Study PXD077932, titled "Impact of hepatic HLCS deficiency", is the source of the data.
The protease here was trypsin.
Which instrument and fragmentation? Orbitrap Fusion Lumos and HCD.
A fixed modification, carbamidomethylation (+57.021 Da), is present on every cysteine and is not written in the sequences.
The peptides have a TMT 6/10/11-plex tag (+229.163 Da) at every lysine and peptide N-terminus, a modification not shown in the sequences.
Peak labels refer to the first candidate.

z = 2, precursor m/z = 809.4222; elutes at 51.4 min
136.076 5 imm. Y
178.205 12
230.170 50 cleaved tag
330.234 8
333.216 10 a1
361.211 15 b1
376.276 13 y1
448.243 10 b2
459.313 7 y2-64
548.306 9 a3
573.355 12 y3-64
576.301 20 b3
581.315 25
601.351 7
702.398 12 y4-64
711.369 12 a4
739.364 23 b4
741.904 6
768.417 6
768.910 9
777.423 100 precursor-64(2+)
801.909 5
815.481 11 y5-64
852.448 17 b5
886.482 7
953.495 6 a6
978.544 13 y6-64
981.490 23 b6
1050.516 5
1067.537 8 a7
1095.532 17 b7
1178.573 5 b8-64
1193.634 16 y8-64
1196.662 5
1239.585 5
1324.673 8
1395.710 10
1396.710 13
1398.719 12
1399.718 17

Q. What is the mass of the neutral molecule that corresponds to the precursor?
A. Computed: 1616.830 Da. Method: (m/z − 1.00728) × 2.

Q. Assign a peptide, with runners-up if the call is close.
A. MSQYLENM[Oxidation]K (prob. 0.99)

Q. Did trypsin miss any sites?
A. No missed cleavages.

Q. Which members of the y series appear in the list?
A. y1.